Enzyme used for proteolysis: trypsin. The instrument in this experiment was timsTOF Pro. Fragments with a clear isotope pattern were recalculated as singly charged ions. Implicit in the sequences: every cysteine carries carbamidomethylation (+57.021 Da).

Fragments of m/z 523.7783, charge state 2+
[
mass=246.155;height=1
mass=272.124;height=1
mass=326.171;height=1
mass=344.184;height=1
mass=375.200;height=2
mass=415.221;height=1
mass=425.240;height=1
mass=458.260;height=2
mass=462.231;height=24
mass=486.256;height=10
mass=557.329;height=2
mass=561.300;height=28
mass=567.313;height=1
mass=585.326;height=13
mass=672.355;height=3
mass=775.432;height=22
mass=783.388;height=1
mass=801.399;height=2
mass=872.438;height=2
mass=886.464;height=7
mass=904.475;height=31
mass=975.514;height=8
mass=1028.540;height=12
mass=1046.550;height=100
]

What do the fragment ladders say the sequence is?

Precursor at m/z 523.7783 and 2+, hence neutral mass 1045.542 Da.

Reading the y ions from the C-terminus, with water plus a proton (19.018) as the start:
y2 246.155: +227.137 = possibly A + R, or L/I + N, or Q + V
y3 375.200: +129.045 = E
y4 462.231: +87.031 = S
y5 561.300: +99.069 = V
y 775.432: +214.132 = possibly L/I + T
y 904.475: +129.043 = E
y 975.514: +71.039 = A
MH+ - last y ion: 71.04 = A

From a start of one proton (1.007), the b ions read from the N-terminal end:
b 272.124: +271.117 = possibly D + R
b 486.256: +214.132 = possibly L/I + T
b 585.326: +99.070 = V
b 672.355: +87.029 = S
b 801.399: +129.044 = E
b 872.438: +71.039 = A
From the end of the b ladder to the whole peptide (MH+, less water): 156.10 = R

The steps fix AAE(214.132 Da)VSEAR, where a mass stands for residues that they leave open.

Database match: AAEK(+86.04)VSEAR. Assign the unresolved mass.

The gap of 214.132 is K(+86.04), calculated 214.132.
Its calculated mass is 1045.540 Da, and the precursor gives 1045.542.

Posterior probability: 90%
Interpreted peaks: 246.155 y2, 375.200 y3, 462.231 y4, 561.300 y5, 775.432 y6, 904.475 y7, 975.514 y8, 272.124 b3, 486.256 b4, 585.326 b5, 672.355 b6, 801.399 b7, 872.438 b8, 886.464 y7-H2O, 567.313 b5-H2O, 783.388 b7-H2O, 458.260 a4, 557.329 a5, 1046.550 p, 326.171 internal EK(+86.04)-H2O, 344.184 internal EK(+86.04), 415.221 internal AEK(+86.04)